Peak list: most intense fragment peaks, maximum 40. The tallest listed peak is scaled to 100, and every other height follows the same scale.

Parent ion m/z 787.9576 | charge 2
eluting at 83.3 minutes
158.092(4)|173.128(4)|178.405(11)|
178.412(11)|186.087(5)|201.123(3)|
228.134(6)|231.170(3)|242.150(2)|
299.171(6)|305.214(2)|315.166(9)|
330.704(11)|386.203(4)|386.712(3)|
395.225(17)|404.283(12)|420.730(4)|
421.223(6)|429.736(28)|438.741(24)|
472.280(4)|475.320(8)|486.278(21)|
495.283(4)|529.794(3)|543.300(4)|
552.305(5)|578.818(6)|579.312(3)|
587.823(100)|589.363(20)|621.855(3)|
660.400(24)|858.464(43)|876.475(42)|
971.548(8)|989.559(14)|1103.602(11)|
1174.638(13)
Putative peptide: [TMTpro]-VANAESLNAIGVL
ID confidence: confident, 99%
Modifications: a TMTpro tag on the N-terminus
Precursor mass error: +0.4 ppm
Matched intensity: 43%
Cleavages seen: 9 of 12
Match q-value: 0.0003
Protein: Transferrin receptor protein 1 (TFRC, P02786)
Protein positions: 268-280
Precursor neutral mass: 1573.901 Da
Cleavage: one end was not made by the enzyme
Stretches of unproven order: E5-S6, I10-G11, V12-L13
Interpreted peaks: 858.464 b6-H2O, 876.475 b6, 660.400 b4, 589.363 b3, 989.559 b7, 1174.638 b9, 404.283 b1, 1103.602 b8, 315.166 SLN internal, 971.548 b7-H2O, 475.320 b2, 299.171 LNA internal, 386.203 SLNA internal, 231.170 y2, 305.214 whole tag, 242.150 AIG internal

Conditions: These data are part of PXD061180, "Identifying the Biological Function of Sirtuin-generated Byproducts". Origin (species): Homo sapiens. The sample: strain: HCT116; material: cell lysate; extract: soluble fraction after 48-58 °C heat gradient; multiplexed treatments: water control, O-acetyl-ADP-ribose, ADP-ribose, nicotinamide, NAD, AMP (1 mM each). The enzyme used for digestion was trypsin. Instrument: Orbitrap Fusion Lumos, HCD.